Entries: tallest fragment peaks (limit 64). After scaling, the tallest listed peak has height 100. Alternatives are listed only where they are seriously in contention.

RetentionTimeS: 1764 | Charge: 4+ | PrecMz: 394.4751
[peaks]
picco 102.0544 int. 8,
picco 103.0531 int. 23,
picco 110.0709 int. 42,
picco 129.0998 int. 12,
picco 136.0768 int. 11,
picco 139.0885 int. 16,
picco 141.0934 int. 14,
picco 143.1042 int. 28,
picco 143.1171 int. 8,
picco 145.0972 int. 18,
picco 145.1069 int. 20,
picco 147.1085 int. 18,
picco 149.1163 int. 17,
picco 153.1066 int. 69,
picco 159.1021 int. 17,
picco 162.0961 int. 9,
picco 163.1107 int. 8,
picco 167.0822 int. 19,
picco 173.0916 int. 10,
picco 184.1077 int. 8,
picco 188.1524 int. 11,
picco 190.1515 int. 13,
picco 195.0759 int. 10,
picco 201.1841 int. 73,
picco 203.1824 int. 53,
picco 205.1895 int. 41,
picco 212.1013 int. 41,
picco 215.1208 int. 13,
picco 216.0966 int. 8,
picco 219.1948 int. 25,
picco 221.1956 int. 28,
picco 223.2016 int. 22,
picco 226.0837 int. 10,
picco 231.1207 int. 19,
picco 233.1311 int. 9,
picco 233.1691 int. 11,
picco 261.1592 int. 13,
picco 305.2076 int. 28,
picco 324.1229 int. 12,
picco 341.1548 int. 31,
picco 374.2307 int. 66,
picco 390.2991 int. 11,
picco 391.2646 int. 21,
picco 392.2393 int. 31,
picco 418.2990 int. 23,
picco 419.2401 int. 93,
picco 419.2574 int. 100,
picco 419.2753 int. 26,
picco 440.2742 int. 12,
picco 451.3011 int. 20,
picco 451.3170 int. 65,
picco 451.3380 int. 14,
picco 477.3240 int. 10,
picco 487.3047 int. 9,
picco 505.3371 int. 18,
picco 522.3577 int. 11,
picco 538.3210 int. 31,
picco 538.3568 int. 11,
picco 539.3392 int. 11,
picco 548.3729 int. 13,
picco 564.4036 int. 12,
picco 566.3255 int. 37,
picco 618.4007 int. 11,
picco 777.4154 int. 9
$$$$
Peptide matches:
- (+304.21)-NFPNEFAK(+304.21) - 0.99
Modified residues: an iTRAQ 8-plex tag on the N-terminus and an iTRAQ 8-plex tag on K8
Formula: C59[13C]14H111N17[15N]2O19
Calculated monoisotopic mass: 1573.8714 Da
Error: -0.1 ppm
Matched intensity: 18%
Bonds covered: 5 of 7
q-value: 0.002
Source protein: Density-regulated protein (CZIB, A0ABI7YPF8)
Protein positions: 127-134
Species: Felis catus
Measured neutral mass: 1573.871 Da
Peak annotations: 102.0544 (imm. E), 391.2646 (a1), 419.2574 (b1), 451.3170 (y1), 505.3371 (y2-17), 522.3577 (y2), 566.3255 (b2), 777.4154 (b4)

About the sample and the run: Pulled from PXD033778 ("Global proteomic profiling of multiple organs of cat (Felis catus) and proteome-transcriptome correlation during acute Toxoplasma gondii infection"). This sample is of Felis catus origin. Sample conditions: time: 7 days post-infection. Proteins were subjected to digestion with trypsin. MS instrument: TripleTOF 5600.